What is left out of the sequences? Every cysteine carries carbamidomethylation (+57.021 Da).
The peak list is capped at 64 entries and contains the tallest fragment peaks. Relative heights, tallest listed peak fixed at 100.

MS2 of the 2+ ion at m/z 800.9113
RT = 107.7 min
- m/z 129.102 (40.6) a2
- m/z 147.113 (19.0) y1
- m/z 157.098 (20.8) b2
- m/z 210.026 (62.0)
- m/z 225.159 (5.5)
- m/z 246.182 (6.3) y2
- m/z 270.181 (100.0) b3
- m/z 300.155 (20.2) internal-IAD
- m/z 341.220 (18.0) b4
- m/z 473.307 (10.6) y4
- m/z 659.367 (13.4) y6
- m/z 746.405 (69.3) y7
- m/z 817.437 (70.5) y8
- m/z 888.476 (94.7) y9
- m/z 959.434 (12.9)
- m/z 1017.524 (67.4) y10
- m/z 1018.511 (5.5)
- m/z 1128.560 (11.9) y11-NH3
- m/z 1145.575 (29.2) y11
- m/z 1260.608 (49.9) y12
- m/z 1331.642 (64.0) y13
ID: GVIADQEAASADNIVK
Reliability: 70%
Competing matches: GVIADQEAASADNLVK - 25%
The sequence fits with Ile and with Leu.
Observed mass: 1599.808 Da

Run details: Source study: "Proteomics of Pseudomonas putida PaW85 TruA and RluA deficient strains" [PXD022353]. The sample was taken from Pseudomonas putida KT2440. The sample: strain: PaW85 (KT2440 isogenic); material: whole cells; genotype: rluA deletion; medium: M9 glucose + casamino acids; time: mid-log phase. Peptides were generated by digestion with trypsin. Instrument: LTQ Orbitrap XL.